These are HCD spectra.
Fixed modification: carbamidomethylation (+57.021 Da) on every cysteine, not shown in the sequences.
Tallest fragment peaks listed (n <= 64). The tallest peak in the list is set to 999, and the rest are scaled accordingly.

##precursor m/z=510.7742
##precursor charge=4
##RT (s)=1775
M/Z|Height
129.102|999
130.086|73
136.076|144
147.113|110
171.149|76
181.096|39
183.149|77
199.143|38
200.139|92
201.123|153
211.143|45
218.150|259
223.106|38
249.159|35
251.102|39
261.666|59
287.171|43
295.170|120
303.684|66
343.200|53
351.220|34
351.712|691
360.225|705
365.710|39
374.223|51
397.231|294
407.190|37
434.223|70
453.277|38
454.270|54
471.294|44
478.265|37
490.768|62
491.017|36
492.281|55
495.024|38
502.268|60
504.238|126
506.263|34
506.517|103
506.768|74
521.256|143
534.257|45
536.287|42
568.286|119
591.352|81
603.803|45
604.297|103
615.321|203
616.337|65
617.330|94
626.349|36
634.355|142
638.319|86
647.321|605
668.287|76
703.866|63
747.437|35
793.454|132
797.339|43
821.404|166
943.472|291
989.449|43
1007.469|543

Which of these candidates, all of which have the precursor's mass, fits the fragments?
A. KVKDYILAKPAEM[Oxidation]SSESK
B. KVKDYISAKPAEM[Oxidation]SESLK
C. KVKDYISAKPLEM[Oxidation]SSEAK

Choice C (KVKDYISAKPLEM[Oxidation]SSEAK).

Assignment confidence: secure, 99%
Fragment matches: 147.11 [y(1)+], 218.15 [y(2)+], 434.22 [y(4)+], 521.26 [y(5)+], 668.29 [y(6)+], 797.34 [y(7)+], 1007.47 [y(9)+], 504.24 [y(9)++], 568.29 [y(10)++], 603.80 [y(11)++], 647.32 [y(12)++], 703.87 [y(13)++], 471.29 [b(4)+], 634.36 [b(5)+], 747.44 [b(6)+], 374.22 [b(6)++], 536.29 [b(14)+++], 129.10 [y(1)-H2O+], 130.09 [y(1)-NH3+], 200.14 [y(2)-H2O+], 201.12 [y(2)-NH3+], 604.30 [y(6)-CH4SO+], 943.47 [y(9)-CH4SO+], 615.32 [y(12)-CH4SO++], 638.32 [y(12)-H2O++], 211.14 [b(2)-NH3+], 453.28 [b(4)-H2O+], 454.27 [b(4)-NH3+], 617.33 [b(5)-NH3+], 365.71 [b(6)-NH3++], 506.52 [precursor-NH3++++], 287.17 [internal-SAK], 407.19 [internal-KDY], 506.26 [internal-VKDY], 136.08 [immonium Y], 506.77 [precursor-NH3++++ 13C]